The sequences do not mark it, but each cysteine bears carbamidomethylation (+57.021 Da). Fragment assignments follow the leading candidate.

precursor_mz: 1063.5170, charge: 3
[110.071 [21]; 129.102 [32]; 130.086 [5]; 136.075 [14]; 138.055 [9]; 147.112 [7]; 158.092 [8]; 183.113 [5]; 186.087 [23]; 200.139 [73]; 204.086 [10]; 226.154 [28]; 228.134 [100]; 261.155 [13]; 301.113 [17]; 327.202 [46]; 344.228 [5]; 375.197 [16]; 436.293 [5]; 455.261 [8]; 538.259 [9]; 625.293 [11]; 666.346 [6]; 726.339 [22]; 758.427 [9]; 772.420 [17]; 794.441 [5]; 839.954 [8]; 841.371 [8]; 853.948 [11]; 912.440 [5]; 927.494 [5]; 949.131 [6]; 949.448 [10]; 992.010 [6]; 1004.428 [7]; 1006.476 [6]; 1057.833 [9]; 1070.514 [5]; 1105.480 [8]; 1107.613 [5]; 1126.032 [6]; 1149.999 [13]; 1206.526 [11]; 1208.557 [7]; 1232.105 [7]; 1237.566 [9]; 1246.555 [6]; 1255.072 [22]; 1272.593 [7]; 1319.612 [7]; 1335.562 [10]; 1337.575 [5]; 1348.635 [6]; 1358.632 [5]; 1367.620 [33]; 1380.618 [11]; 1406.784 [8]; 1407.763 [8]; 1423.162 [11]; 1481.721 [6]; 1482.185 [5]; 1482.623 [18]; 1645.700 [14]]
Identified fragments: y1+ +K (147.112), y2+ +N (261.155), y3+ +N (375.197), y4+ +Y (538.259), y5+ +S (625.293), y6+ +T (726.339), y7+ +D (841.371), y8+ +Y (1004.428), y9+ +T (1105.480), y10+ +T (1206.526), y11+ +E (1335.562), y12+ +F (1482.623), y13+ +Y (1645.700), y19++ (1149.999), y21++ +PL (1255.072), b2+ +NI (228.134), b3+ +V (327.202), b4+ +Q (455.261), b13+ (1406.784), b14++ +H (772.420), b15++ +Y (853.948), b16++ +F (927.494), b17++ +E (992.010), b21++ (1232.105), y1-H2O+ (129.102), y1-NH3+ (130.086), y21-NH3++ (1246.555), y23-H2O++ (1358.632), y24-NH3++ (1423.162), a2+ (200.139), p-NH3+++ (1057.833), PK internal (226.154), PKPL internal (436.293), immonium H (110.071), immonium Y (136.075)
Rank 1: NIVQPKPLPSQFGHYFETTYDTSYNNK
Reliability: secure
Error: +1.3 ppm; Share of listed intensity explained: 71%; Cleavages seen: 19 of 26; Protein: Cilia- and flagella-associated protein 68 (CFAP68, Q9H5F2); Residues: 82-108; Taxon: Homo sapiens; Observed mass: 3187.529 Da; Order taken from the database: N1-I2, P5-K6, P7-L8, P9-G13

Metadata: Organism(s): Homo sapiens. Experimental condition: material: ejaculated spermatozoa. The peptides result from digestion with trypsin. Precursor fragmentation: HCD.